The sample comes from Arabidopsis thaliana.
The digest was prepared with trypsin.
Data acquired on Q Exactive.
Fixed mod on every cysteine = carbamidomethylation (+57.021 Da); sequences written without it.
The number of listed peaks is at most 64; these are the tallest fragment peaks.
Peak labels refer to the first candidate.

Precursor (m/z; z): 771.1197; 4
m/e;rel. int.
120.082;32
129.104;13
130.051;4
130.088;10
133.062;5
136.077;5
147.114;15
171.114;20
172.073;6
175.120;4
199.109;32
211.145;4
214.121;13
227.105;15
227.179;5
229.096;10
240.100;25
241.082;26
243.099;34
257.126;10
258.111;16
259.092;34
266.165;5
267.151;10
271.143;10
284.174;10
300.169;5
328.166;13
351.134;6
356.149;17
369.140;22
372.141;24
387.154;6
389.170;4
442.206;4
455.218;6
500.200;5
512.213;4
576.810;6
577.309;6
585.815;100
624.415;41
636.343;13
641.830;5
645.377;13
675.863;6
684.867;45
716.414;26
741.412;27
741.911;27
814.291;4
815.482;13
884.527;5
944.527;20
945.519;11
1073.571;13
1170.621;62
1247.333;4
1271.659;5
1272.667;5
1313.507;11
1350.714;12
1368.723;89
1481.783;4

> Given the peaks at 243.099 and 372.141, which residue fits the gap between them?
The gap amounts to 129.042; the matching residue is glutamate (E) at residue mass 129.043.

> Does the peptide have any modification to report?
Yes, it is modified: acetylation on the N-terminus.

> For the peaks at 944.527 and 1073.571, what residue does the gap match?
The difference is 129.044, which corresponds to glutamate (E), residue mass 129.043.

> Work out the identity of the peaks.
mz,ion
147.114,y(1) +K
284.174,y(2) +H
645.377,y(5) +TFL
716.414,y(6) +A
815.482,y(7) +V
944.527,y(8) +E
1073.571,y(9) +E
1170.621,y(10) +P
585.815,y(10)^2
636.343,y(11)^2 +T
1368.723,y(12) +P
684.867,y(12)^2
741.412,y(13)^2 +I
243.099,b(2) +[+42.0106]-AE
372.141,b(3) +E
500.200,b(4) +Q
129.104,y(1)-H2O
130.088,y(1)-NH3
266.165,y(2)-H2O
576.810,y(10)-H2O^2
1350.714,y(12)-H2O
675.863,y(12)-H2O^2
1313.507,b(12)-NH3
171.114,int VA
172.073,int NG
199.109,int PT
211.145,int IP
214.121,int NV
227.105,int PE
229.096,int NGG
240.100,int EQ-H2O
241.082,int EE-H2O
257.126,int QQ
258.111,int EQ
259.092,int EE
271.143,int GNV
328.166,int GGNV
356.149,int PEE
369.140,int EEQ-H2O
387.154,int EEQ
455.218,int PEEV
120.082,immonium F
577.309,y(10)-H2O^2 M+1
741.911,y(13)^2 M+1

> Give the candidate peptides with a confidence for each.
- [+42.0106]-AEEQQNSDQSNGGNVIPTPEEVATFLHK: confident, 99%

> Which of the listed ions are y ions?
y1, y2, y5, y6, y7, y8, y9, y10, y11, y12 and y13.